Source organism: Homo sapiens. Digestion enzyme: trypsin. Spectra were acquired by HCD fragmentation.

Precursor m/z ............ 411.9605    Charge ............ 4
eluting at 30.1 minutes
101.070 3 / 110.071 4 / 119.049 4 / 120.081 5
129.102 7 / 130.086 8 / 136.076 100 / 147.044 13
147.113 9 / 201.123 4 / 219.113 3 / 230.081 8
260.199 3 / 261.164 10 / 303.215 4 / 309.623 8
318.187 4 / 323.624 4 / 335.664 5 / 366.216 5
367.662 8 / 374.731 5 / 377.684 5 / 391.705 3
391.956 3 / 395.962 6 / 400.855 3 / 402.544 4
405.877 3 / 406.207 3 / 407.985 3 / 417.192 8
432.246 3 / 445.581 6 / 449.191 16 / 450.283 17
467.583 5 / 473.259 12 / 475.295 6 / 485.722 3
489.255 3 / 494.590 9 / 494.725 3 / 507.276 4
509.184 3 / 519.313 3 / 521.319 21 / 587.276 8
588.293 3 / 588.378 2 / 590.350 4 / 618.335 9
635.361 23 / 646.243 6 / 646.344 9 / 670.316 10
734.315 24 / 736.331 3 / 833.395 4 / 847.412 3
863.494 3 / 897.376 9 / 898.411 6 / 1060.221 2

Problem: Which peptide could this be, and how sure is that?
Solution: YM(+15.99)DRSLDINAFRK [99%]

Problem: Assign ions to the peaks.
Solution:
120.08 → imm F
129.10 → y1-H2O
130.09 → y1-NH3
136.08 → imm Y
147.11 → y1
201.12 → int(SL)
219.11 → int(AF)
261.16 → y4++
303.22 → y2
318.19 → y5++
366.22 → y6-NH3++
374.73 → y6++
395.96 → prec-CH4SO++++
432.25 → y7++
445.58 → y11+++
449.19 → b7++
450.28 → y3
489.26 → int(NAFR)
494.59 → y12+++
521.32 → y4
618.34 → y5-NH3
635.36 → y5
897.38 → b7